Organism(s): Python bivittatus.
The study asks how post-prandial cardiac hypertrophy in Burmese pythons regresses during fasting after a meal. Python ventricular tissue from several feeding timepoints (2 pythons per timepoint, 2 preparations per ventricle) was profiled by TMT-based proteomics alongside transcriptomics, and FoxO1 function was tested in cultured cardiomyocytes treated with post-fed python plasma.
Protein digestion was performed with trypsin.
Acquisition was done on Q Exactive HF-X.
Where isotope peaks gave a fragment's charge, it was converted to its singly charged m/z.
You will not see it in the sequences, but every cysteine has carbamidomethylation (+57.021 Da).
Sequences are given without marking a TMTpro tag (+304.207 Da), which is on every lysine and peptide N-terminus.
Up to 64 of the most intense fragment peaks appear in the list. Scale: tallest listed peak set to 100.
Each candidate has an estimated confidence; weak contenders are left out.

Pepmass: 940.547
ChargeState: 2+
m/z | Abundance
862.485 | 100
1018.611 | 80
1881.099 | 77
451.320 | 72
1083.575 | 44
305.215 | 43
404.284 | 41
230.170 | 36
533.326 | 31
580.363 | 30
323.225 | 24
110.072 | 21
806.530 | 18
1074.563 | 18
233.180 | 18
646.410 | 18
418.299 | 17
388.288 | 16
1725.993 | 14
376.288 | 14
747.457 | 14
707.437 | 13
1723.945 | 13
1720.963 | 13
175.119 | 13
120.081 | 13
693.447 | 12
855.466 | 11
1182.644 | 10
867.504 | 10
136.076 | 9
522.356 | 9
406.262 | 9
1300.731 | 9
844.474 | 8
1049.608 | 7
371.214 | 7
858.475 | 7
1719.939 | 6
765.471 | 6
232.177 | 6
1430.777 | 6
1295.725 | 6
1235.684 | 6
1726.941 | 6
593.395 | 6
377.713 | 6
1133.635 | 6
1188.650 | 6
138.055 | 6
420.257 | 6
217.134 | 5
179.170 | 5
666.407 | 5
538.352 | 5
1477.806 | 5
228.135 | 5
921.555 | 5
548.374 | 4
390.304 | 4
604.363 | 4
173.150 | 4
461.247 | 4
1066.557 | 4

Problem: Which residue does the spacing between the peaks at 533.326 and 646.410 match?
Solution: A gap of 113.084 fits leucine or isoleucine (L/I), residue mass 113.084.

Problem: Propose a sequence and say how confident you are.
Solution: VEITDPDLIEK (0.99)

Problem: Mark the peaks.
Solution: y1 (451.32), y2 (580.36), y3 (693.45), y4 (806.53), y5 (921.56), y6 (1018.61), y7 (1133.64), b1 (404.28), b2 (533.33), b3 (646.41), b4 (747.46), b5 (862.49), b7 (1074.56), b9 (1300.73), b5-18 (844.47), a1 (376.29), tag ion (305.22)

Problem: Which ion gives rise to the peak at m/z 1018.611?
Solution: Ion y6 is the peak at m/z 1018.611: the last 6 residues (PDLIEK), charge 1+.

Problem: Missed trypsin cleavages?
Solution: Zero.

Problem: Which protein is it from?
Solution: Ubiquitin-like modifier-activating enzyme 6 (UBA6, A0A9F2KUC4), residues 462 to 472.